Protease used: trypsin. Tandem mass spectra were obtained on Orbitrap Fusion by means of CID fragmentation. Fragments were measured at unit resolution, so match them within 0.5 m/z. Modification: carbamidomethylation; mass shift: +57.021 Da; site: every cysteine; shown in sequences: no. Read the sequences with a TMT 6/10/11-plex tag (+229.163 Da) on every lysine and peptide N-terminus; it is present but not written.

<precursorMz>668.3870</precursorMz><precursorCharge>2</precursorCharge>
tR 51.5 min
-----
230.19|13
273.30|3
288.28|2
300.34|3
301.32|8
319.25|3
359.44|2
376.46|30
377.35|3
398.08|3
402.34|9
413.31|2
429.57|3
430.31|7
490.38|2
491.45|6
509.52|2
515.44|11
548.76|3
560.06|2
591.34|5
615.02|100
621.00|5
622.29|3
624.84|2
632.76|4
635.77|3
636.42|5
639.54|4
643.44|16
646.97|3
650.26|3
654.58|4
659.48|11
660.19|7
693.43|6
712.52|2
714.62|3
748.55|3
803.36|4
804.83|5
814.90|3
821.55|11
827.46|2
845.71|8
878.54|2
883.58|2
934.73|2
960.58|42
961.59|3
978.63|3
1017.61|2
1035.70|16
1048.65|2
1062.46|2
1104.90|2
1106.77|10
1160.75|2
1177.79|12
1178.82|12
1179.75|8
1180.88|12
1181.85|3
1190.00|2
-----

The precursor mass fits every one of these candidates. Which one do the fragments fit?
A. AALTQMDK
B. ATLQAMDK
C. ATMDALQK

ATLQAMDK, candidate B. b and y ion matches: 8 for A, 14 for B and 7 for C.

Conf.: high, 99%
Fragment ions:
m/z 273.30: a1+
m/z 301.32: b1+
m/z 376.46: y1+
m/z 377.35: y1+ 13C
m/z 402.34: b2+
m/z 491.45: y2+
m/z 515.44: b3+
m/z 622.29: y3+
m/z 643.44: b4+
m/z 659.48: prec-H2O++
m/z 693.43: y4+
m/z 714.62: b5+
m/z 821.55: y5+
m/z 845.71: b6+
m/z 934.73: y6+
m/z 960.58: b7+
m/z 961.59: b7+ 13C
m/z 1017.61: y7-H2O+
m/z 1035.70: y7+